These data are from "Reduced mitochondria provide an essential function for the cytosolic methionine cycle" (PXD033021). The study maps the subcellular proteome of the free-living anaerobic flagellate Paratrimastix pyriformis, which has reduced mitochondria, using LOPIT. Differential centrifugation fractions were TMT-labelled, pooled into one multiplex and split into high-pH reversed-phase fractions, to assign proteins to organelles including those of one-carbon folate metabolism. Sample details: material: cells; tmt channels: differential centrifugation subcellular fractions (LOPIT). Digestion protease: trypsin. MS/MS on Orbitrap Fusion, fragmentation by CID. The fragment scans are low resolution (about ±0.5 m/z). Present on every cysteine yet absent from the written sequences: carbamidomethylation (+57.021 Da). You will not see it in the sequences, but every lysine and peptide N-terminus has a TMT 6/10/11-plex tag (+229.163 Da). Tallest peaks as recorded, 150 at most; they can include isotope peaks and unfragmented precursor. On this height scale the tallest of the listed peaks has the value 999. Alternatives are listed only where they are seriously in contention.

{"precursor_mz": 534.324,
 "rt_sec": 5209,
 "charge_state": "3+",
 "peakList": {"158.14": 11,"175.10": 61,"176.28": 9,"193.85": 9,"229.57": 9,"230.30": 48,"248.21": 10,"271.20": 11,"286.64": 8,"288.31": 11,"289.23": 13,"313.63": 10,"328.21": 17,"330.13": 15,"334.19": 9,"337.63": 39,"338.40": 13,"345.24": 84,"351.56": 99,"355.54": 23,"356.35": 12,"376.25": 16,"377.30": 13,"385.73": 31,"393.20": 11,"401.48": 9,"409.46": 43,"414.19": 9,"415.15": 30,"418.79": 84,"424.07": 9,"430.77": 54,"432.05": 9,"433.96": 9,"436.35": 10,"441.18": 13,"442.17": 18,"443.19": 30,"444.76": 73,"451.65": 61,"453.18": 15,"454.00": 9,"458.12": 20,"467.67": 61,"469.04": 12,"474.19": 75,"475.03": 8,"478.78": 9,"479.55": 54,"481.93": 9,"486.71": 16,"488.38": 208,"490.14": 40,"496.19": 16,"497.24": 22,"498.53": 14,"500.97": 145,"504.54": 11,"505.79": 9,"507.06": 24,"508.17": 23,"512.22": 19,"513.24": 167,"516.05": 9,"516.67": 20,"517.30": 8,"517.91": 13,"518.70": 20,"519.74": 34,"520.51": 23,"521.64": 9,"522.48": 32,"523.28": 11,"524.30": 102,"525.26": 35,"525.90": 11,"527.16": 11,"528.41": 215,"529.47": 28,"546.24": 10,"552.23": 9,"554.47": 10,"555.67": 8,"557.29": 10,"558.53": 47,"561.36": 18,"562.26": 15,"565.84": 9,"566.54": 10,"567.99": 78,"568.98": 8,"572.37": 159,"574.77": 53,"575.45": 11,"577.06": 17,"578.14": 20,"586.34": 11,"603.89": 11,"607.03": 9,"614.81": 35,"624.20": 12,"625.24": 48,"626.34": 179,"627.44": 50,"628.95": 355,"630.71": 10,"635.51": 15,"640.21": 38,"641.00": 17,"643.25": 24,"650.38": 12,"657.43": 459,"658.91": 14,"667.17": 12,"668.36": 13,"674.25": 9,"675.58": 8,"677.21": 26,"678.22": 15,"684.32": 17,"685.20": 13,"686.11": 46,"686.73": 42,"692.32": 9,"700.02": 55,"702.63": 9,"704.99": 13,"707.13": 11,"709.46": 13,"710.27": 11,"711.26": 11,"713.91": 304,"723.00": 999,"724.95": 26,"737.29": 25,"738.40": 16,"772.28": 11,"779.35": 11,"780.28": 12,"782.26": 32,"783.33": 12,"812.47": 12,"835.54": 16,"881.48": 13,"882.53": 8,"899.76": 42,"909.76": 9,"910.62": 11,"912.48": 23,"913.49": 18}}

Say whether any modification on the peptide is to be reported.
No modification to report.

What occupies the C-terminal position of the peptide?
Arginine (R)

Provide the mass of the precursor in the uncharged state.
The expression (m/z − 1.00728) × 3 evaluates to 1599.950 Da.

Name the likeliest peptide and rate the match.
DKWSPALGIR
Confidence in the match: 0.99

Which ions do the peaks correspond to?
{"175.10": "y1", "345.24": "y3 or b1", "351.56": "b2++", "444.76": "b3++", "488.38": "b4++", "572.37": "b6++", "626.34": "y6", "627.44": "y6 isotope", "628.95": "y9++ or b7++", "657.43": "b8++", "713.91": "b9++"}

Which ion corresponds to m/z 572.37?
Assignment for m/z 572.37: b6++, i.e. the first 6 residues (DKWSPA), charge 2+.

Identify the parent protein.
Protein farnesyltransferase/geranylgeranyltransferase type-1 subunit alpha (PAPYR_7841, A0ABQ8UEK9), residues 93 to 102.